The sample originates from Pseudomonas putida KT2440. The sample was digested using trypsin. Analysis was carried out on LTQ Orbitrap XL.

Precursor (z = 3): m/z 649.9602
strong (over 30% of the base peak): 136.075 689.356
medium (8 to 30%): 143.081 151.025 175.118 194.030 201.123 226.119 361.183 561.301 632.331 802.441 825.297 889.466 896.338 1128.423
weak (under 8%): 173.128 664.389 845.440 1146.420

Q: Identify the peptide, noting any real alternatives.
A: DNDDHDLAYSLGASLGER, secure, 99%

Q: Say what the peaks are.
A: 136.075: Imm-Y, 173.128: SL-CO internal, 175.118: y1, 201.123: SL internal, 361.183: y3, 561.301: y5, 632.331: y6, 689.356: y7, 802.441: y8, 825.297: b7, 889.466: y9, 896.338: b8, 1128.423: b10-H2O, 1146.420: b10

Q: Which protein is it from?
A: Peptidyl-prolyl cis-trans isomerase (fkl, Q88RE0), residues 27 to 44.

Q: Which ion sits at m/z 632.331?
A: Identity of m/z 632.331: y6 - the last 6 residues (ASLGER), charge 1+.

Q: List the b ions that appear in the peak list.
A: b7, b8 and b10.

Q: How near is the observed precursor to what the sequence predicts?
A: The expected m/z is 649.9608, making the error -0.9 ppm.